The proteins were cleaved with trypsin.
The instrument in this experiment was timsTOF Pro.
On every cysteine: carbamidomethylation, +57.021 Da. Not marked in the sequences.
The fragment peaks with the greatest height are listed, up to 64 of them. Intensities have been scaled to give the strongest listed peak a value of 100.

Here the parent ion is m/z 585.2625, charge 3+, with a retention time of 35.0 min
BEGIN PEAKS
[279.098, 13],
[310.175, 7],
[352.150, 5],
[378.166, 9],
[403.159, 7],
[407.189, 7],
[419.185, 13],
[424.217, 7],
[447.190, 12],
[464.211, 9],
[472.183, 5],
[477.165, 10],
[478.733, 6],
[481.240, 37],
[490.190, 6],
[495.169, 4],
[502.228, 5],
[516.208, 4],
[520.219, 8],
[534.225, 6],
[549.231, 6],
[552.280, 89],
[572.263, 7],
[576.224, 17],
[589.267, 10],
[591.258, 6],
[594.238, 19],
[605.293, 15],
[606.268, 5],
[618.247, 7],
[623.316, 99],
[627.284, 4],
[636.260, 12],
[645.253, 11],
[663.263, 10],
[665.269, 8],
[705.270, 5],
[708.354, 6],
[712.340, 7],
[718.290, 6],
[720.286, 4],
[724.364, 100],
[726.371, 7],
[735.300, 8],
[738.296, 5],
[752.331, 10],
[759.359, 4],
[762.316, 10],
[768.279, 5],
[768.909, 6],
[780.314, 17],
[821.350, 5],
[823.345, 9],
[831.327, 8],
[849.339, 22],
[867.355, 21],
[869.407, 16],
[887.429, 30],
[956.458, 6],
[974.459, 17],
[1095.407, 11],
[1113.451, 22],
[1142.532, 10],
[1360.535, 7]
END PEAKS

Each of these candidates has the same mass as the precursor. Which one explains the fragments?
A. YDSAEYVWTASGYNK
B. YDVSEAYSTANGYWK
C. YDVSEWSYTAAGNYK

C, that is, YDVSEWSYTAAGNYK.

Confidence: high, 99%
Fragment assignments: 279.098 (b2), 310.175 (y2), 352.150 (int(SYT)), 378.166 (b3), 403.159 (int(SEW)), 407.189 (y3-NH3), 424.217 (y3), 447.190 (b4-H2O), 464.211 (y4-NH3), 478.733 (y9-H2O^2), 481.240 (y4), 490.190 (int(SEWS)), 502.228 (int(VSEW)), 552.280 (y5), 572.263 (y10-NH3^2), 576.224 (b5-H2O), 594.238 (b5), 623.316 (y6), 724.364 (y7), 752.331 (a6), 762.316 (b6-H2O), 780.314 (b6), 849.339 (b7-H2O), 867.355 (b7), 869.407 (y8-H2O), 887.429 (y8), 956.458 (y9-H2O), 974.459 (y9), 1113.451 (b9-H2O), 1142.532 (y10-H2O)